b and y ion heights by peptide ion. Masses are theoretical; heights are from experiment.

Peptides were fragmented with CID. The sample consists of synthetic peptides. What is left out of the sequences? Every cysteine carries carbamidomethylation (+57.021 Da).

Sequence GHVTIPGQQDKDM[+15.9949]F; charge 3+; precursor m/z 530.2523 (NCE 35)
166.086 | 10 (y1),
195.088 | 1 (b2),
198.106 | 1 (b4(2+)),
294.156 | 3 (b3),
303.174 | 2 (b6(2+)),
313.122 | 2 (y2),
331.685 | 1 (b7(2+)),
336.139 | 1 (y5(2+)),
395.204 | 1 (b4),
395.714 | 32 (b8(2+)),
400.168 | 14 (y6(2+)),
428.149 | 2 (y3),
459.743 | 14 (b9(2+)),
464.197 | 10 (y7(2+)),
492.708 | 2 (y8(2+)),
508.288 | 38 (b5),
517.257 | 2 (b10(2+)),
541.235 | 32 (y9(2+)),
556.244 | 5 (y4),
581.304 | 3 (b11(2+)),
597.777 | 1 (y10(2+)),
605.341 | 1 (b6),
638.818 | 9 (b12(2+)),
648.300 | 2 (y11(2+)),
662.362 | 7 (b7),
671.271 | 24 (y5),
697.835 | 2 (y12(2+)),
712.335 | 100 (b13(2+)),
766.364 | 1 (y13(2+)),
790.421 | 8 (b8),
799.329 | 30 (y6),
918.479 | 1 (b9),
927.388 | 1 (y7),
984.409 | 1 (y8),
1033.506 | 1 (b10),
1081.462 | 1 (y9),
1161.601 | 1 (b11),
1276.628 | 1 (b12)

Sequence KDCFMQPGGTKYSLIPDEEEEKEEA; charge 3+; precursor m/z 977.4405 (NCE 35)
276.118 | 1 (b4(2+)),
303.142 | 1 (y5(2+)),
348.140 | 1 (y3),
367.664 | 1 (y6(2+)),
404.160 | 1 (b3),
432.185 | 1 (y7(2+)),
454.194 | 1 (b7(2+)),
476.235 | 3 (y4),
511.215 | 1 (b9(2+)),
551.228 | 2 (b4),
554.220 | 2 (y9(2+)),
602.746 | 3 (y10(2+)),
605.278 | 7 (y5),
625.786 | 1 (b11(2+)),
659.288 | 1 (y11(2+)),
682.269 | 9 (b5),
707.318 | 7 (b12(2+)),
734.320 | 4 (y6),
750.834 | 3 (b13(2+)),
759.346 | 1 (y13(2+)),
807.376 | 14 (b14(2+)),
810.327 | 37 (b6),
840.878 | 1 (y14(2+)),
863.363 | 1 (y7),
863.918 | 87 (b15(2+)),
904.925 | 9 (y15(2+)),
907.380 | 3 (b7),
912.445 | 3 (b16(2+)),
955.449 | 2 (y16(2+)),
964.402 | 1 (b8),
992.405 | 8 (y8),
1012.471 | 1 (y18(2+)),
1021.423 | 2 (b9),
1034.479 | 3 (b18(2+)),
1060.997 | 25 (y19(2+)),
1099.001 | 3 (b19(2+)),
1107.432 | 3 (y9),
1122.471 | 5 (b10),
1190.547 | 3 (y21(2+)),
1204.485 | 100 (y10),
1228.043 | 12 (b21(2+)),
1250.566 | 2 (b11),
1264.081 | 3 (y22(2+)),
1292.091 | 8 (b22(2+)),
1317.569 | 10 (y11),
1413.629 | 1 (b12),
1430.653 | 2 (y12),
1500.661 | 1 (b13),
1517.685 | 4 (y13),
1613.745 | 1 (b14),
1680.749 | 2 (y14),
1726.829 | 3 (b15),
1808.844 | 1 (y15),
1938.909 | 1 (b17),
1966.913 | 1 (y17)

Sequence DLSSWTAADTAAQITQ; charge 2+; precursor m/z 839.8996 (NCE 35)
248.124 | 30 (y2),
316.150 | 6 (b3),
361.208 | 19 (y3),
403.182 | 9 (b4),
489.267 | 47 (y4),
560.304 | 70 (y5),
589.262 | 32 (b5),
631.341 | 37 (y6),
690.309 | 36 (b6),
732.389 | 79 (y7),
761.346 | 70 (b7),
832.384 | 6 (b8),
847.416 | 21 (y8),
918.453 | 96 (y9),
947.411 | 48 (b9),
989.490 | 67 (y10),
1048.458 | 48 (b10),
1090.537 | 90 (y11),
1119.495 | 62 (b11),
1190.532 | 69 (b12),
1276.617 | 27 (y12),
1318.591 | 60 (b13),
1363.649 | 19 (y13),
1431.675 | 89 (b14),
1450.681 | 4 (y14),
1532.723 | 100 (b15)

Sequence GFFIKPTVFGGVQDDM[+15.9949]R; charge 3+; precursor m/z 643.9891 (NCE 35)
205.097 | 2 (b2),
219.094 | 1 (y3(2+)),
297.176 | 1 (b5(2+)),
322.154 | 5 (y2),
340.637 | 11 (y5(2+)),
352.166 | 12 (b3),
390.171 | 8 (y6(2+)),
396.226 | 1 (b7(2+)),
418.682 | 10 (y7(2+)),
437.181 | 13 (y3),
445.760 | 4 (b8(2+)),
447.193 | 17 (y8(2+)),
465.250 | 13 (b4),
519.295 | 4 (b9(2+)),
520.727 | 34 (y9(2+)),
547.805 | 7 (b10(2+)),
552.208 | 46 (y4),
570.261 | 4 (y10(2+)),
576.316 | 28 (b11(2+)),
593.345 | 6 (b5),
625.850 | 42 (b12(2+)),
669.311 | 11 (y12(2+)),
680.267 | 100 (y5),
689.880 | 19 (b13(2+)),
690.397 | 19 (b6),
733.359 | 11 (y13(2+)),
747.393 | 9 (b14(2+)),
779.335 | 9 (y6),
789.901 | 18 (y14(2+)),
791.445 | 3 (b7),
804.906 | 4 (b15(2+)),
836.357 | 13 (y7),
863.435 | 37 (y15(2+)),
878.424 | 7 (b16(2+)),
890.513 | 26 (b8),
893.378 | 18 (y8),
936.969 | 1 (y16(2+)),
1037.582 | 16 (b9),
1040.447 | 3 (y9),
1094.603 | 11 (b10),
1139.515 | 1 (y10),
1151.625 | 17 (b11),
1240.563 | 1 (y11),
1250.693 | 9 (b12)